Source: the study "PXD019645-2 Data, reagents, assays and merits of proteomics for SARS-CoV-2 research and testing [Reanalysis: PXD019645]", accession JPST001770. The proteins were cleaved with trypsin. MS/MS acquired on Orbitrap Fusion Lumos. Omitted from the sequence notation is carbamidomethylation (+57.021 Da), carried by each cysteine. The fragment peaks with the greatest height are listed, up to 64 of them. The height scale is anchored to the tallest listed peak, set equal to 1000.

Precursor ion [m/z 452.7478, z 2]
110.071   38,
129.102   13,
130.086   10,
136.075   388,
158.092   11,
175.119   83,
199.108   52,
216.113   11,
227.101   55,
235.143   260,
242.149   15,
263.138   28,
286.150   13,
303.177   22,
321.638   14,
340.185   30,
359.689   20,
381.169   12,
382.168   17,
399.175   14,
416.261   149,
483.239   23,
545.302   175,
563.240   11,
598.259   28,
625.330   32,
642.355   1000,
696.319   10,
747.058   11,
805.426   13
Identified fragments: 175.119 is y1 +R, 303.177 is y2 +Q, 416.261 is y3 +L, 545.302 is y4 +E, 642.355 is y5 +P, 805.426 is y6 +Y, 263.138 is b2 +VY, 158.092 is y1-NH3, 286.150 is y2-NH3, 625.330 is y5-NH3, 235.143 is a2, 199.108 is internal PE-CO, 227.101 is internal PE, 242.149 is internal LQ, 340.185 is internal PEL, 136.075 is imm. Y
Best hit: VYPELQR [confident, 99%]
PTMs: none
Calculated monoisotopic mass: 903.4814 Da
Precursor mass error: -0.4 ppm
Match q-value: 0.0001
Neutral mass: 903.481 Da